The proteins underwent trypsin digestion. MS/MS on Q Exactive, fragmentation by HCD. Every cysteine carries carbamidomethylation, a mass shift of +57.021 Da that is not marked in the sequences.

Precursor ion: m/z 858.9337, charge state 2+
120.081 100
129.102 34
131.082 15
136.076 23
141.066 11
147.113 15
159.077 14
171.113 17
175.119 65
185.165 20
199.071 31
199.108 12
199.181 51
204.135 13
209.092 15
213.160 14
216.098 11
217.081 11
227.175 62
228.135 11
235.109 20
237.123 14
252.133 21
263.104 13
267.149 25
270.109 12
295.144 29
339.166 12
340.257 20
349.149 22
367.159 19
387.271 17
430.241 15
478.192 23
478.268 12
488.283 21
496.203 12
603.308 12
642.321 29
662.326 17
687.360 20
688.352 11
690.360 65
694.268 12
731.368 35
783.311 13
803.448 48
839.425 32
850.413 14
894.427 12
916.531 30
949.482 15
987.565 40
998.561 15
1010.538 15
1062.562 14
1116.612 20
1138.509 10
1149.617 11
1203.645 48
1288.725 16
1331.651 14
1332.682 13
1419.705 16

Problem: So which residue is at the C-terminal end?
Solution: Arginine (R)

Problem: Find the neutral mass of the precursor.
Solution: Applying (m/z − 1.00728) × 2 yields 1715.853 Da.

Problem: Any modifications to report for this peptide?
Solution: No, none to report.

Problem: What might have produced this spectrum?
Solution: EPASESEALLGMDLVR
Confidence: 0.90

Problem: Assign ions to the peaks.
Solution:
- 175.119: y1
- 690.360: y6
- 1203.645: y11
- 803.448: y7
- 987.565: y9
- 916.531: y8
- 1116.612: y10
- 367.159: b4-H2O
- 387.271: y3
- 1419.705: y13
- 209.092: b2-H2O
- 850.413: prec-NH3++
- 783.311: b8-H2O
- 1332.682: y12
- 496.203: b5-H2O
- 199.108: a2

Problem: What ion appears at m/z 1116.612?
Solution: Identity of m/z 1116.612: y10 - the last 10 residues (EALLGMDLVR), charge 1+.